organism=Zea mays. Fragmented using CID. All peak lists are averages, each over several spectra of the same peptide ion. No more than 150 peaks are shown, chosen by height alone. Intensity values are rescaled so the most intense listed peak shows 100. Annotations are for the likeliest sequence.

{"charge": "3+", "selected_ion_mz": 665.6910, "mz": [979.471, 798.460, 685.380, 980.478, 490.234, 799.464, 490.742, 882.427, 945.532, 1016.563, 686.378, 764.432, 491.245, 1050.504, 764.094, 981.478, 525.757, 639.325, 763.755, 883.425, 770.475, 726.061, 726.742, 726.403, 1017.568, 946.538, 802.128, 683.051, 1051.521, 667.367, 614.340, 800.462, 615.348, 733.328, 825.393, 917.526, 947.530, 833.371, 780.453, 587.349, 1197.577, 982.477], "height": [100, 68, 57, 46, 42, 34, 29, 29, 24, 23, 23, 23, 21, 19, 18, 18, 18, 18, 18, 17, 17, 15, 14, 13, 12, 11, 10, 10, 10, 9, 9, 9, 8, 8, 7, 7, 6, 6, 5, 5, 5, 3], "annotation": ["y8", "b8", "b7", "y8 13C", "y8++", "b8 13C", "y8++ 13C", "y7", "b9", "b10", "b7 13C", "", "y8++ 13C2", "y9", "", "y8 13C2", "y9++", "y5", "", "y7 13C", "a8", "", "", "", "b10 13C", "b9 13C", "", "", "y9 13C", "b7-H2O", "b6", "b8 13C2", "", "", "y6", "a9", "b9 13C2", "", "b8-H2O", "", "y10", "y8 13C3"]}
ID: KVDISAAIFAPGWVYETK (prob. 90%)
PTMs: none; Elemental formula: C95H143N21O26; Calculated mass: 1994.0513 Da; Share of listed intensity explained: 82%; Bond coverage: 8 of 17; Order not shown by the fragments: K1-A6, V14-K18